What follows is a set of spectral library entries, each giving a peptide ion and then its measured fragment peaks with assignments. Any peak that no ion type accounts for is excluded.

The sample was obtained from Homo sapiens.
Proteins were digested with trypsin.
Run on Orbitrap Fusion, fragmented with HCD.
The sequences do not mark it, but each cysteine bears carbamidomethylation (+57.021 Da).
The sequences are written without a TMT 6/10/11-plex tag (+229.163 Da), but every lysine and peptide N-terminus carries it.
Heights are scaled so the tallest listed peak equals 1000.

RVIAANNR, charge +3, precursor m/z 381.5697
• 143.081 → 76 <int AA>
• 158.092 → 186 <y1-NH3>
• 175.119 → 503 <y1>
• 186.087 → 72 <int AN>
• 193.638 → 586 <b1(2+)>
• 230.169 → 380 <intact tag>
• 243.174 → 115 <b2(2+)>
• 272.136 → 185 <y2-NH3>
• 289.161 → 103 <y2>
• 299.713 → 99 <b3(2+)>
• 335.235 → 179 <b4(2+)>
• 370.750 → 286 <b5(2+)>
• 375.894 → 156 <precursor-NH3(3+)>
• 386.177 → 139 <y3-NH3>
• 403.205 → 301 <y3>
• 427.774 → 418 <b6(2+)>
• 457.213 → 67 <y4-NH3>
• 468.314 → 776 <b2-NH3>
• 474.240 → 608 <y4>
• 476.277 → 153 <b7-NH3(2+)>
• 484.791 → 185 <b7(2+)>
• 528.251 → 99 <y5-NH3>
• 545.277 → 1000 <y5>
• 581.396 → 317 <b3-NH3>
• 652.428 → 186 <b4-NH3>
• 658.366 → 220 <y6>
• 757.423 → 162 <y7>
Chance of being right: 99%

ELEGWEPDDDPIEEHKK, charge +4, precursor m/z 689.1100
• 159.091 → 624 <W immonium>
• 183.149 → 118 <int PI-CO>
• 185.092 → 74 <int PD-CO>
• 211.142 → 40 <int PI>
• 213.086 → 124 <int PD>
• 216.111 → 45 <int GW-CO>
• 230.170 → 385 <intact tag>
• 244.106 → 48 <int GW>
• 328.113 → 130 <int PDD>
• 331.216 → 51 <a1>
• 359.212 → 199 <b1>
• 367.268 → 65 <y2(2+)>
• 376.274 → 184 <y1>
• 435.798 → 213 <y3(2+)>
• 443.139 → 278 <int PDDD>
• 446.942 → 94 <y7(3+)>
• 472.296 → 184 <b2>
• 500.319 → 194 <y4(2+)>
• 555.830 → 70 <y5-H2O(2+)>
• 564.841 → 332 <y5(2+)>
• 573.343 → 68 <a3>
• 594.313 → 43 <y11(3+)>
• 601.338 → 350 <b3>
• 621.381 → 162 <y6(2+)>
• 658.359 → 779 <b4>
• 669.909 → 1000 <y7(2+)>
• 727.416 → 145 <y8(2+)>
• 733.532 → 70 <y2>
• 784.937 → 125 <y9(2+)>
• 816.440 → 367 <a5>
• 842.448 → 165 <y10(2+)>
• 844.432 → 426 <b5>
• 881.965 → 46 <y11-H2O(2+)>
• 890.975 → 311 <y11(2+)>
• 945.483 → 88 <a6>
• 973.482 → 312 <b6>
• 1128.671 → 77 <y5>
Chance of being right: 99%

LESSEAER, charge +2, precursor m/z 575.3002
• 158.092 → 149 <y1-NH3>
• 175.118 → 641 <y1>
• 230.170 → 1000 <intact tag>
• 287.133 → 54 <y2-NH3>
• 315.259 → 90 <a1>
• 343.253 → 82 <b1>
• 358.173 → 52 <y3-NH3>
• 375.198 → 156 <y3>
• 444.303 → 42 <a2>
• 472.292 → 117 <b2>
• 541.320 → 39 <b3-H2O>
• 559.332 → 112 <b3>
• 566.293 → 52 <precursor-H2O(2+)>
• 628.348 → 52 <b4-H2O>
• 646.356 → 120 <b4>
• 678.308 → 119 <y6>
• 757.389 → 45 <b5-H2O>
• 775.403 → 370 <b5>
• 807.352 → 130 <y7>
• 818.442 → 52 <a6>
• 846.442 → 149 <b6>
Chance of being right: 99%

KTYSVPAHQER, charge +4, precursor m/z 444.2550
• 136.075 → 121 <Y immonium>
• 158.091 → 77 <y1-NH3>
• 175.118 → 267 <y1>
• 181.108 → 43 <int AH-CO>
• 209.101 → 38 <int AH>
• 230.169 → 428 <intact tag>
• 266.123 → 53 <int HQ>
• 285.142 → 317 <y4(2+)>
• 304.161 → 118 <y2>
• 320.661 → 58 <y5(2+)>
• 344.741 → 160 <b2(2+)>
• 369.189 → 109 <y6(2+)>
• 415.195 → 78 <y3-NH3>
• 426.272 → 346 <b3(2+)>
• 432.218 → 352 <y3>
• 460.783 → 239 <b4-H2O(2+)>
• 469.788 → 1000 <b4(2+)>
• 519.321 → 566 <b5(2+)>
• 567.849 → 43 <b6(2+)>
• 569.277 → 341 <y4>
• 603.368 → 130 <b7(2+)>
• 640.312 → 229 <y5>
• 720.344 → 43 <y6-NH3>
• 737.368 → 354 <y6>
• 938.568 → 54 <b4>
• 1037.644 → 44 <b5>
Chance of being right: 99%

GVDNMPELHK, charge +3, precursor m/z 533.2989
• 230.170 → 1000 <intact tag>
• 257.170 → 302 <y2(2+)>
• 376.276 → 442 <y1>
• 386.256 → 71 <b2>
• 513.332 → 309 <y2>
• 615.327 → 618 <b4>
• 626.416 → 133 <y3>
• 718.368 → 96 <a5>
• 746.372 → 202 <b5>
• 755.456 → 106 <y4>
• 852.514 → 95 <y5>
• 972.463 → 85 <b7>
Chance of being right: 99%

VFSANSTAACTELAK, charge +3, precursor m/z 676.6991
• 120.080 → 67 <F immonium>
• 133.042 → 226 <C(cam) immonium>
• 143.081 → 64 <int AA>
• 203.102 → 76 <int TE-CO>
• 230.169 → 460 <intact tag>
• 231.097 → 106 <int TE>
• 232.072 → 52 <int AC>
• 329.238 → 145 <b1>
• 373.118 → 53 <int CTE-H2O>
• 376.274 → 767 <y1>
• 391.127 → 61 <int CTE>
• 447.312 → 1000 <y2>
• 476.308 → 191 <b2>
• 545.328 → 66 <b3-H2O>
• 560.395 → 567 <y3>
• 563.337 → 261 <b3>
• 606.383 → 57 <a4>
• 634.375 → 472 <b4>
• 689.443 → 309 <y4>
• 748.417 → 411 <b5>
• 790.491 → 285 <y5>
• 817.433 → 171 <b6-H2O>
• 835.452 → 176 <b6>
• 918.485 → 226 <b7-H2O>
• 936.498 → 169 <b7>
• 950.518 → 166 <y6>
• 1007.531 → 263 <b8>
• 1021.544 → 77 <y7>
• 1078.562 → 183 <b9>
Chance of being right: 99%